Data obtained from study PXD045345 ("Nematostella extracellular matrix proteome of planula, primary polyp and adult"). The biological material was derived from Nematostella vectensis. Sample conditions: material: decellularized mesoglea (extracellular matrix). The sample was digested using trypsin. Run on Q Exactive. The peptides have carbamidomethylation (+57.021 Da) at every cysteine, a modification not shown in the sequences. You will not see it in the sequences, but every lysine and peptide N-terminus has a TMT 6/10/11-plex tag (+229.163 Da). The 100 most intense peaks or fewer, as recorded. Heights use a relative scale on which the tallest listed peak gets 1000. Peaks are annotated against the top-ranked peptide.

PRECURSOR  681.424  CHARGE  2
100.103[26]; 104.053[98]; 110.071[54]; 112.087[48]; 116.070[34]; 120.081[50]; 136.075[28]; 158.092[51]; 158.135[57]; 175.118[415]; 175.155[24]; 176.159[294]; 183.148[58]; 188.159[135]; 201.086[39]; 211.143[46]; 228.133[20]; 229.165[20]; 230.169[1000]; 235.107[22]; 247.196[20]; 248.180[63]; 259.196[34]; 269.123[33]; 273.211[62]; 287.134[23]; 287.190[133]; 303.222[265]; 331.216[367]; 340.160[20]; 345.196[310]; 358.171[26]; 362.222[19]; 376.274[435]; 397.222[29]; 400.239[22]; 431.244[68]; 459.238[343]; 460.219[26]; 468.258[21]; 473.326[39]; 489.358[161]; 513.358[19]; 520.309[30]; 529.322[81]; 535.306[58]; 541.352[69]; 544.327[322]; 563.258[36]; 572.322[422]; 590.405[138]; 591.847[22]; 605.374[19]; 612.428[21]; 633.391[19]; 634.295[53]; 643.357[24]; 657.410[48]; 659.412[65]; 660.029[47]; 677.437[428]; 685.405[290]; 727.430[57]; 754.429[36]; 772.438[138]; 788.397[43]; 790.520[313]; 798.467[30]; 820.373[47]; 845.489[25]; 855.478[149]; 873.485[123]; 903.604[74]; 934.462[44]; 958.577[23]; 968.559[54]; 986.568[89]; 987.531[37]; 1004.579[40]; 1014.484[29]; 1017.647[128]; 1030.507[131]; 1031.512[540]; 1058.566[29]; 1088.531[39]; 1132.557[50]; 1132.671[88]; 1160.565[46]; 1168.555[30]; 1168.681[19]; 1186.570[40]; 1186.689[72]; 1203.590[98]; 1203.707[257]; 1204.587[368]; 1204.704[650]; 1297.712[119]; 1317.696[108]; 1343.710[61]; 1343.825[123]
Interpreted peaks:
376.274: y1
489.358: y2
590.405: y3
677.437: y4
790.520: y5
331.216: b1
572.322: b4
685.405: b5
772.438: b6
873.485: b7
986.568: b8
754.429: b6-18
855.478: b7-18
968.559: b8-18
303.222: a1
544.327: a4
657.410: a5
845.489: a7
958.577: a8
230.169: tag ion
Candidates, best first:
1) TGPSLSTLK (99%)
Modified residues: only the fixed ones
Chemical formula: C55[13C]8H110N12[15N]2O18
Monoisotopic mass: 1360.8332 Da
Observed mass: 1360.833 Da
Order not shown by the fragments: G2-S4